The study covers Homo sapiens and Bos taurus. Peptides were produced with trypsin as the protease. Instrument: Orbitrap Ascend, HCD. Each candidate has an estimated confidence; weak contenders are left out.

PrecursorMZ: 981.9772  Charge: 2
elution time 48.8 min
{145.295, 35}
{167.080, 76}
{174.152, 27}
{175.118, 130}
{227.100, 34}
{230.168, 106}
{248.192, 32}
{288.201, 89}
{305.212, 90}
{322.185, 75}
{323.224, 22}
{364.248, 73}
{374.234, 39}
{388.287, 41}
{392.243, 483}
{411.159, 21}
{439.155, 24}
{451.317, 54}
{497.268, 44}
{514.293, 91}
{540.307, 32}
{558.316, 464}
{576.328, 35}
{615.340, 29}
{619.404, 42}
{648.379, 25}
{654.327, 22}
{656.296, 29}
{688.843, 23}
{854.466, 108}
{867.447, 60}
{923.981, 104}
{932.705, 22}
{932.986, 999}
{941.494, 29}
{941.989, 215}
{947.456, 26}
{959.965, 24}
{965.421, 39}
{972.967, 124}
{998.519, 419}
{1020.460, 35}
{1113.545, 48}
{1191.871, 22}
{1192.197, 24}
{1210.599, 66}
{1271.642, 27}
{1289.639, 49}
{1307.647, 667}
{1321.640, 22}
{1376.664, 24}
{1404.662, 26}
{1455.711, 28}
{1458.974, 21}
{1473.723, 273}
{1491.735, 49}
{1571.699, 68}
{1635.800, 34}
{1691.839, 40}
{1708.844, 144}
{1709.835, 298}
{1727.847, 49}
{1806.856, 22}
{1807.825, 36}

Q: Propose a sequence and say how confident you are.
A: (tmtpro)-SPS(ph)PPDGSPAATPEIR (confident)

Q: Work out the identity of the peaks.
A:
- y1, 175.118
- internal PE, 227.100
- y2, 288.201
- whole tag, 305.212
- a1, 364.248
- b1, 392.243
- y4-NH3, 497.268
- y4, 514.293
- b3-H3PO4, 558.316
- y5, 615.340
- y13^2, 654.327
- b3, 656.296
- y14-H3PO4^2, 688.843
- y8, 854.466
- b6-H3PO4, 867.447
- prec-H3PO4^2, 932.986
- y9, 941.494
- b6, 965.421
- prec-H2O^2, 972.967
- y10, 998.519
- y11, 1113.545
- y12, 1210.599
- y13-H2O, 1289.639
- y13, 1307.647
- y14-H3PO4, 1376.664
- y15-H3PO4, 1473.723
- y15, 1571.699

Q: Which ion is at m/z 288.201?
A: m/z: 288.201 | Ion: y2 | Description: the last 2 residues (IR), charge 1+